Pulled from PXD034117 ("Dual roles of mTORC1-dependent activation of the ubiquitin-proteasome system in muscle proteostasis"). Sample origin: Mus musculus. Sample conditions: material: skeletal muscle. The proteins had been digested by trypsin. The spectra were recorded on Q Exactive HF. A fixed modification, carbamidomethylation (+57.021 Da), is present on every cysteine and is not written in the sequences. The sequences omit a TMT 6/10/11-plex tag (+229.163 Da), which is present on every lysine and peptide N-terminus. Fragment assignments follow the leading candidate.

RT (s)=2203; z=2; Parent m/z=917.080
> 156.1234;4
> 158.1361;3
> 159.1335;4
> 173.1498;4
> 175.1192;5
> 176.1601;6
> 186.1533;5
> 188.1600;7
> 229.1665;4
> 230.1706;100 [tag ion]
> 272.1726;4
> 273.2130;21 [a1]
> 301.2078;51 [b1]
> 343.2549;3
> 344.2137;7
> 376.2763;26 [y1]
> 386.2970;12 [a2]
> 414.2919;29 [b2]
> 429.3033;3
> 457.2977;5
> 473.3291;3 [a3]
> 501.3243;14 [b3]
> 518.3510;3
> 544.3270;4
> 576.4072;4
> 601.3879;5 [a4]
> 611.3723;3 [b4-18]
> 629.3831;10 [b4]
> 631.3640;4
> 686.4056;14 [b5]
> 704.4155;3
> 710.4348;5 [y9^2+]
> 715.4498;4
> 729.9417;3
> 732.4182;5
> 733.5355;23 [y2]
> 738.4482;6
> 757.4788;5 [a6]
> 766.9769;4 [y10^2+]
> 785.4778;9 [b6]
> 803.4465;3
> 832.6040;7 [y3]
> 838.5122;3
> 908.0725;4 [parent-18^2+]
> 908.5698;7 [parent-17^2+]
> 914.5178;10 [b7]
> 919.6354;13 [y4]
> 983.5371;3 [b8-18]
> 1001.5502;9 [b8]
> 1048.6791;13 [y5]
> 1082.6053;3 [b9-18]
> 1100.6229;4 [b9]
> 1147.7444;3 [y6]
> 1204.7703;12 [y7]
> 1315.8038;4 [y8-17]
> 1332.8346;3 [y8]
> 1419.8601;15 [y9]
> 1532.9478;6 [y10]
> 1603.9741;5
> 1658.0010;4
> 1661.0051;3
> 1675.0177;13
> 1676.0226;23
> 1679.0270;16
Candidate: AISQGVESVKK [almost certain]
Mods: only the fixed ones | Cleavages seen: 10 of 10 | Protein match: Mitochondrial import inner membrane translocase subunit TIM44 (Timm44, O35857) | Protein positions: 178-188 | Neutral mass: 1832.145 Da | Stretches of unproven order: none